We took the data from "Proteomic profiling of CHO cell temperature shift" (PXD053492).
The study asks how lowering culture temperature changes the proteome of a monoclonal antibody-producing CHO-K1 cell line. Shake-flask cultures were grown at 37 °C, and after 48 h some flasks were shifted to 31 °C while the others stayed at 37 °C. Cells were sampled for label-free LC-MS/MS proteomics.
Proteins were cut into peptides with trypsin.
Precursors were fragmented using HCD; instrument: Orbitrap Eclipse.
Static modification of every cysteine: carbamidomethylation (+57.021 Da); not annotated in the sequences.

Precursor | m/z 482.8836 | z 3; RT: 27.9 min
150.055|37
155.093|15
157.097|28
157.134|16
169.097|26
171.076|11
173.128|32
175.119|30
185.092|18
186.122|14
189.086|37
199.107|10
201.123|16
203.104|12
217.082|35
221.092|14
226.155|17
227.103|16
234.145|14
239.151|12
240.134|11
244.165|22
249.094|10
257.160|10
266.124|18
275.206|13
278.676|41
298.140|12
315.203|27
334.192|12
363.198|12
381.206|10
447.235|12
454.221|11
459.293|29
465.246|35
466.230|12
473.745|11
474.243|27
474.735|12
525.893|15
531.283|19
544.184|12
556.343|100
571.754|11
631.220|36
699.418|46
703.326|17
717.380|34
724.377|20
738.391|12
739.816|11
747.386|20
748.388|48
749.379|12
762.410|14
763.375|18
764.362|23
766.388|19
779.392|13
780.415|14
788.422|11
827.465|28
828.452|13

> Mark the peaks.
234.145 [y2]; 459.293 [y4]; 556.343 [y5]; 278.676 [y5(2+)]; 466.230 [y8(2+)]; 185.092 [b2]; 631.220 [b6]; 334.192 [y6-H2O(2+)]; 157.097 [a2]; 544.184 [int PSEDD]

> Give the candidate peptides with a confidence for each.
1) SPSEDDMEPPKSK: very strong, 99%